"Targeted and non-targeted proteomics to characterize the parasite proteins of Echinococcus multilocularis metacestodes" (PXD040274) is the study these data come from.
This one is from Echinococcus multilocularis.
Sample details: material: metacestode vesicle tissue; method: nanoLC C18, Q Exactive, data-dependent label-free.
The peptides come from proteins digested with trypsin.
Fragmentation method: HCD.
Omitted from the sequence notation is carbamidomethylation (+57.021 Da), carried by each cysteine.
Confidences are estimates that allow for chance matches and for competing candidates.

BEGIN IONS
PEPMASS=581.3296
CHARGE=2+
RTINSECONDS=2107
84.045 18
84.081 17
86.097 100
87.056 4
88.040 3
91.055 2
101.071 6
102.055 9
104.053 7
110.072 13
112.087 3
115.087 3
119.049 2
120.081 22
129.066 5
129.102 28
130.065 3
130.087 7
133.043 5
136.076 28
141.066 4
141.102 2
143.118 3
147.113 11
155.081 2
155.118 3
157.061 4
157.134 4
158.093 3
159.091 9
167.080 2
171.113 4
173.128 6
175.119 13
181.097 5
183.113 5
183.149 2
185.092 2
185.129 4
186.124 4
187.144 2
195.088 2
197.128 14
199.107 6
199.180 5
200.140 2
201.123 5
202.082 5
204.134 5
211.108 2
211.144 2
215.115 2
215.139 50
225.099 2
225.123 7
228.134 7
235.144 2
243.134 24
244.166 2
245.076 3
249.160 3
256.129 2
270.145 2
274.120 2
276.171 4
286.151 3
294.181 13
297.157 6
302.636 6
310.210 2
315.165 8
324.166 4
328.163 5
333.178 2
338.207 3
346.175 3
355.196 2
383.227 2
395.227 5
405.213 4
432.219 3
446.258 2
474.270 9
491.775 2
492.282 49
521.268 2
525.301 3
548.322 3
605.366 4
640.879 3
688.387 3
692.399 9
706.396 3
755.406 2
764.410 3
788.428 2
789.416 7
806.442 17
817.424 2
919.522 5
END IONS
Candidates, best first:
1. ELINSLPTFK (0.99)
Chemical formula: C54H88N12O16 | Calculated mass: 1160.6441 Da | Matched intensity: 67% | Neutral mass: 1160.645 Da | Residues the ladder does not order: E1-L2
Annotation:
  147.11 y1
  294.18 y2
  395.23 y3
  492.28 y4
  605.37 y5
  692.40 y6
  806.44 y7
  919.52 y8
  243.13 b2
  129.10 y1-H2O
  130.09 y1-NH3
  276.17 y2-H2O
  474.27 y4-H2O
  788.43 y7-H2O
  789.42 y7-NH3
  225.12 b2-H2O
  338.21 b3-H2O
  102.06 a1
  215.14 a2
  171.11 int(PT-CO)
  173.13 int(SL-CO)
  181.10 int(PT-H2O)
  183.11 int(SL-H2O)
  183.15 int(LP-CO)
  199.11 int(PT)
  200.14 int(IN-CO)
  201.12 int(SL)
  202.08 int(NS)
  211.14 int(LP)
  228.13 int(IN)
  297.16 int(INS-H2O)
  315.17 int(INS)
  328.16 int(PTF-H2O)
  346.18 int(PTF)
  84.05 imm(E-H2O)
  84.08 imm(K-NH3)
  86.10 imm(L/I)
  87.06 imm(N)
  120.08 imm(F)